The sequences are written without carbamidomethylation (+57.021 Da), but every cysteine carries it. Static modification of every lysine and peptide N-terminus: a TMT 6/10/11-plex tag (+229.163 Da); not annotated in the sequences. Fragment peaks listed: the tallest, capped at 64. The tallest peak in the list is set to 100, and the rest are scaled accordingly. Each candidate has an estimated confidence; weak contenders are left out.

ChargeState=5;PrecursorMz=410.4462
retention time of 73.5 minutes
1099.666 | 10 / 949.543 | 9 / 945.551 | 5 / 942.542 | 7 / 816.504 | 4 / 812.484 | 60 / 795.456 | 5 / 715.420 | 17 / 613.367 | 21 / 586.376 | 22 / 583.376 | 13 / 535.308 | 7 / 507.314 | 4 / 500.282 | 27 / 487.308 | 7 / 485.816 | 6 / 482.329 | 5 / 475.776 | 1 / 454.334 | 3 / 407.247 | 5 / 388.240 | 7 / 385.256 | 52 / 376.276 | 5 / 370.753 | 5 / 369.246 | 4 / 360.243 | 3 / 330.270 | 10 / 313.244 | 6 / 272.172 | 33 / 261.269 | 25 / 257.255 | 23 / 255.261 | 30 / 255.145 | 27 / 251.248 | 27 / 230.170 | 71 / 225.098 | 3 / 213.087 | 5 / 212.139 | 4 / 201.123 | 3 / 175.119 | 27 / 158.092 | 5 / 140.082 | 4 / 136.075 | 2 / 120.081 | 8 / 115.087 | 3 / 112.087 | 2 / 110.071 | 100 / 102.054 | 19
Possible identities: {"RITPDHEKLDIPR": "very high, 99%"}
Modifications: only the fixed ones | Formula: C85[13C]8H156N24[15N]2O25 | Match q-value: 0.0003 | Source protein: Hemicentin (MGAL_10B052986, A0A8B6GHQ6) | Position in protein: 3919-3931 | Protein's organism: Mytilus galloprovincialis | Order taken from the database: R1-D5
Fragment assignments: immonium E (102.05); immonium H (110.07); immonium R-NH3 (112.09); y1-NH3 (158.09); y1 (175.12); internal PD (213.09); whole tag (230.17); y2-NH3 (255.15); y2 (272.17); y3 (385.26); b2-NH3 (482.33); y6^2 (485.82); internal EK (487.31); y4 (500.28); b3-NH3 (583.38); internal KLD (586.38); y5 (613.37); internal EKLD (715.42); b5-NH3 (795.46); b5 (812.48); b6 (949.54); y7 (1099.67)

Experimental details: Organism of origin: Mytilus galloprovincialis. The sample: run type: fraction series; material: gills; mixed conditions: control, solvent control (acetone) and TDCPP 10 µg/L at 7 and 28 days; extract: high pH reversed-phase peptide fraction; fraction: fraction 5. Enzyme used for proteolysis: trypsin. Acquisition was done on LTQ Orbitrap Elite.